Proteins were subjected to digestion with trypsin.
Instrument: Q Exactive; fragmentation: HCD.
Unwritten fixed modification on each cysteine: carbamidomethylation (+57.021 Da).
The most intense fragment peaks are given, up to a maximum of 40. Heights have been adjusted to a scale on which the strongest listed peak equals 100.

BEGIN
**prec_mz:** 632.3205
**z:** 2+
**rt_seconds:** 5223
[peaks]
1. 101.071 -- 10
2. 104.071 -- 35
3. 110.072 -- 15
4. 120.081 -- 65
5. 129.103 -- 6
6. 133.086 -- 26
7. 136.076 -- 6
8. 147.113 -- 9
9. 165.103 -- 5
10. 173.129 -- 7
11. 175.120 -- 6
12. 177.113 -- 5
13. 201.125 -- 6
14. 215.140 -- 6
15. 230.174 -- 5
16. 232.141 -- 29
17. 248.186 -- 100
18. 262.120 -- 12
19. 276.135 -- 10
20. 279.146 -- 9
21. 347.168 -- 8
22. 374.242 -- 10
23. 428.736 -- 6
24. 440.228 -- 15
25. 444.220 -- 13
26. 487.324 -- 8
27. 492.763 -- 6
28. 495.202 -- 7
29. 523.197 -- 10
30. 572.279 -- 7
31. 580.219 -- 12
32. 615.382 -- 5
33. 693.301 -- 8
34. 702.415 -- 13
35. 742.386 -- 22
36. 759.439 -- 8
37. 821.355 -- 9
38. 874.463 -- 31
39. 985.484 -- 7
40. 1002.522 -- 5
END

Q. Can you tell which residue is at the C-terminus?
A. It is lysine (K).

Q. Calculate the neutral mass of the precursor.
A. The value is 1262.626 Da, the product of (m/z − 1.00728) and 2.

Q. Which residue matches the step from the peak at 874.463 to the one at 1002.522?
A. It works out to 128.059, which fits glutamine (Q) (residue mass 128.059).

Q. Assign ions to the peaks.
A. [(147.113, "y1 +K"), (374.242, "y4 +GGI"), (487.324, "y5 +L"), (615.382, "y7 +GA"), (702.415, "y8 +S"), (874.463, "y10 +GD"), (1002.522, "y11 +Q"), (262.120, "b3 +GGF"), (129.103, "y1-H2O"), (492.763, "y11-H2O^2+"), (101.071, "imm Q"), (120.081, "imm F")]

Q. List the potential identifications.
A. GGFQGDSGALGGIK
Conf.: near certain, 99%